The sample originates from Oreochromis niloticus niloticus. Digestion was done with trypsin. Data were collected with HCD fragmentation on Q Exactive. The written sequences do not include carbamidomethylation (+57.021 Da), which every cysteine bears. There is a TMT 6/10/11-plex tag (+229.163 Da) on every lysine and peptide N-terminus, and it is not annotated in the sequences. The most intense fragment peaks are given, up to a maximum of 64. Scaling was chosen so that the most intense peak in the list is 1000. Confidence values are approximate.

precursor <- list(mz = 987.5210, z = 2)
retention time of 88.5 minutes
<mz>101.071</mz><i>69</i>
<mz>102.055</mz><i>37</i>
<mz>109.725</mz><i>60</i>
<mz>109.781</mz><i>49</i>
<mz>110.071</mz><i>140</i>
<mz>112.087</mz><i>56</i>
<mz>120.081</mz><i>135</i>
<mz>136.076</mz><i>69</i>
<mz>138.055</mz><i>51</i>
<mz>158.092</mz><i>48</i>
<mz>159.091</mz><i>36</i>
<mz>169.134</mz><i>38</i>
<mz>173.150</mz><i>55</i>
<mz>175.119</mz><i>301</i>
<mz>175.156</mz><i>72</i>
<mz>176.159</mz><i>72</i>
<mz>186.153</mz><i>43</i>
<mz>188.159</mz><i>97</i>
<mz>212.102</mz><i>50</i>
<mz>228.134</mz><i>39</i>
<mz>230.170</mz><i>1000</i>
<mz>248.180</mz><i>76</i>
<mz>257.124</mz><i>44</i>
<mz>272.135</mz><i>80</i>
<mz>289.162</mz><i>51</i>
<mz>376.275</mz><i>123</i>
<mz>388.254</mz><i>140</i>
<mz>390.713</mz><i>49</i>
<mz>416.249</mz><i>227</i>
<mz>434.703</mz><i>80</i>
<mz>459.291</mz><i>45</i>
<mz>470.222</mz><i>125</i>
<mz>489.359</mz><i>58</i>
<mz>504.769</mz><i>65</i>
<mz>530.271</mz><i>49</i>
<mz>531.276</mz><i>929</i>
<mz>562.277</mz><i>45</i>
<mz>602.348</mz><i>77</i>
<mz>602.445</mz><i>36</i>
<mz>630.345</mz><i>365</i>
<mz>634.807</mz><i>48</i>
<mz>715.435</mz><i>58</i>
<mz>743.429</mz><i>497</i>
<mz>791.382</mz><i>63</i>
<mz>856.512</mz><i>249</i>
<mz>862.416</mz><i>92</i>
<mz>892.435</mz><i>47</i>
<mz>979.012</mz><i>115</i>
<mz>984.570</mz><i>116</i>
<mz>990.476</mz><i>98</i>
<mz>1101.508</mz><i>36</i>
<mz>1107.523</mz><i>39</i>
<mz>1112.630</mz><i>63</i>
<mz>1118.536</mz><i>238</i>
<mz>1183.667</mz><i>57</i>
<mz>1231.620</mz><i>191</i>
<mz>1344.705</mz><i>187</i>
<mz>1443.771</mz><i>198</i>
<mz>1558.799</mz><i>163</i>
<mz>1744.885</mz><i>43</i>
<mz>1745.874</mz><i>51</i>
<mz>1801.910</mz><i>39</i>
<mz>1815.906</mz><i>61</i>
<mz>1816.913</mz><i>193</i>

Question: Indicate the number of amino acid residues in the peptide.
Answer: It contains 14 residues.

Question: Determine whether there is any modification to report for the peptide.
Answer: No.

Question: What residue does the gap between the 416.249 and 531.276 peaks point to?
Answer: Here the gap is 115.027, a match for aspartate (D) with its residue mass of 115.027.

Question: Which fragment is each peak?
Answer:
Q immonium	101.071
R-NH3 immonium	112.087
y1-NH3	158.092
W immonium	159.091
y1	175.119
int. LN	228.134
intact tag	230.170
int. QQ	257.124
y2-NH3	272.135
y2	289.162
a1	388.254
b1	416.249
b2	531.276
y4	562.277
a3	602.348
b3	630.345
a4	715.435
b4	743.429
y6	791.382
b5	856.512
y7	862.416
parent-NH3^2+	979.012
b6	984.570
y8	990.476
y9-NH3	1101.508
b7	1112.630
y9	1118.536
b8	1183.667
y10	1231.620
y11	1344.705
y12	1443.771
y13	1558.799

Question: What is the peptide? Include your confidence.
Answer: WDVLIQQATQCLNR, 0.99

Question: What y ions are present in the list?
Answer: y1, y2, y4, y6, y7, y8, y9, y10, y11, y12 and y13.